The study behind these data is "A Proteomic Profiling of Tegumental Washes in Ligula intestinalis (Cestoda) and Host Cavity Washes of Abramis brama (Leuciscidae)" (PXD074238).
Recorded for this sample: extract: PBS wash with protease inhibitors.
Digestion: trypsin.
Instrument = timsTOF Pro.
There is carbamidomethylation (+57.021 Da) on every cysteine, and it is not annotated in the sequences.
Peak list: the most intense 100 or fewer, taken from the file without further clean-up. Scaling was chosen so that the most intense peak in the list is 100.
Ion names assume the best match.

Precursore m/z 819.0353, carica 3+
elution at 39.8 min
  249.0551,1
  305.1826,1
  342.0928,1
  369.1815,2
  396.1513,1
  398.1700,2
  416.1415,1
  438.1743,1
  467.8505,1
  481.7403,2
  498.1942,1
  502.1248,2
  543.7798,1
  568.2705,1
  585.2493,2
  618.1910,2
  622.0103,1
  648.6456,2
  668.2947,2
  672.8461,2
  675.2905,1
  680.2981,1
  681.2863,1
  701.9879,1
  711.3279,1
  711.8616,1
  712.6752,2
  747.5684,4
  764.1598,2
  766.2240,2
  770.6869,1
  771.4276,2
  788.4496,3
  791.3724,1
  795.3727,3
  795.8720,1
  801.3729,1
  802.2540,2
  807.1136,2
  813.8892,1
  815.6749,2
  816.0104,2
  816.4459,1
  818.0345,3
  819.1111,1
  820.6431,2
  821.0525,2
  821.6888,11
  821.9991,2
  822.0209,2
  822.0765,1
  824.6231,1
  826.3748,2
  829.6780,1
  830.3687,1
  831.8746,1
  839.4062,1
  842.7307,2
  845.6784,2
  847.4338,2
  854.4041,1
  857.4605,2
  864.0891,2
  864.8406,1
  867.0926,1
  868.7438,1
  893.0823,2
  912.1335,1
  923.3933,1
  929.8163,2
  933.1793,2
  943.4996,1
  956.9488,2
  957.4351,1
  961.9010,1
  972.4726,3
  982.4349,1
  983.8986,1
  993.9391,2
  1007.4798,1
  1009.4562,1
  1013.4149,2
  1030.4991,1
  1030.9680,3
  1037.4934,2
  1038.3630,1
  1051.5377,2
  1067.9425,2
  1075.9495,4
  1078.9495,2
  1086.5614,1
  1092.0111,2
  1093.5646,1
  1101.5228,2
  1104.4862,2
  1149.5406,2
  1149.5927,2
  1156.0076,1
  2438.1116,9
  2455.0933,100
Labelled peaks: y3+ = 305.18, b5+ = 680.30, y16++ = 795.37, y16++ isotope = 795.87, b15++ = 864.84, b7+ = 923.39, y9+ = 943.50, y18++ = 956.95, b17++ = 983.90, b19++ = 1075.95, b20++ = 1104.49, p+ = 2455.09
Best match: [Gln->pyro-Glu]-QFHFHWGSSDDKGSEHTIAGTK
Certainty: good, 90%
Formula: C109H151N31O35
Precursor mass error: -6.0 ppm
Explained intensity: 43%
Bonds covered: 9 of 21
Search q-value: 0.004
Neutral mass: 2454.084 Da
Order taken from the database: Q1-F4, S8-G13, S14-E15, H16-T17, I18-A19, T21-K22